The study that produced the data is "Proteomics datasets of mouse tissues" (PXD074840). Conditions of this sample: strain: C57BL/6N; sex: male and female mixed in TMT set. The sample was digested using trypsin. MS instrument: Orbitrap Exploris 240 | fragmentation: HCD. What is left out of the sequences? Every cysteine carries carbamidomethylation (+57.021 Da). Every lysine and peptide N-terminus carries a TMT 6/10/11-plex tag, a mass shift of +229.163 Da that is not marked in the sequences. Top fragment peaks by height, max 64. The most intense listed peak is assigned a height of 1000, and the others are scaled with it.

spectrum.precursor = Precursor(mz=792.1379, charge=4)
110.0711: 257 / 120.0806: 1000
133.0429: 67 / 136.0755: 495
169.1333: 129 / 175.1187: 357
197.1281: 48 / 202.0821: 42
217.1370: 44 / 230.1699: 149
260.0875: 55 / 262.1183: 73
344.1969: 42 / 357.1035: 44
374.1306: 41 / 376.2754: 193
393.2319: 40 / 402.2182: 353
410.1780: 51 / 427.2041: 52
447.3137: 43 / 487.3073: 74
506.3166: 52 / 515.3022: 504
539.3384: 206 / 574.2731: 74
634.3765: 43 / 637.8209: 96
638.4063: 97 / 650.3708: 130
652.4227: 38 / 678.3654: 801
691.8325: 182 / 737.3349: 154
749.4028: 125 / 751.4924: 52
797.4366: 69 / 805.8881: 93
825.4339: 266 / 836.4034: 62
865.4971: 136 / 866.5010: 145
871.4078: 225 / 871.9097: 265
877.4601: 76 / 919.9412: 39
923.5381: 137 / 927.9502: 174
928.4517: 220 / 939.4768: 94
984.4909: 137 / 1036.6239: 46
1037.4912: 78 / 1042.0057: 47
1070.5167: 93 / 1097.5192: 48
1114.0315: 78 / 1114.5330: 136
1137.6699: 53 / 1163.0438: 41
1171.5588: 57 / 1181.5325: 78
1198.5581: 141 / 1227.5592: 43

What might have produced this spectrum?
GDIYFNSGDLLMIDRENFVYFHDR [secure]

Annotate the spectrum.
175.1187	y1
427.2041	y3
574.2731	y4
737.3349	y5
836.4034	y6
1097.5192	y8
691.8325	y10++
805.8881	y12++
871.4078	y13++
927.9502	y14++
984.4909	y15++
1042.0057	y16++
1070.5167	y17++
1114.0315	y18++
402.2182	b2
515.3022	b3
678.3654	b4
825.4339	b5
939.4768	b6
1198.5581	b9
410.1780	y3-NH3
1181.5325	b9-NH3
487.3073	a3
650.3708	a4
797.4366	a5
202.0821	int(NS)
260.0875	int(SGD)
262.1183	int(FN)
374.1306	int(NSGD)
110.0711	H immonium
120.0806	F immonium
136.0755	Y immonium
230.1699	tag ion
871.9097	y13++ 13C
928.4517	y14++ 13C
1114.5330	y18++ 13C
Probably mixed in: YLQDAGCPVFLYEFQHTPSSFAK, charge 4, m/z 791.65; its peaks: y1 376.2754, y2 447.3137, b2 506.3166, b3 634.3765, b4 749.4028, y6 865.4971, b6 877.4601, b7 1037.4912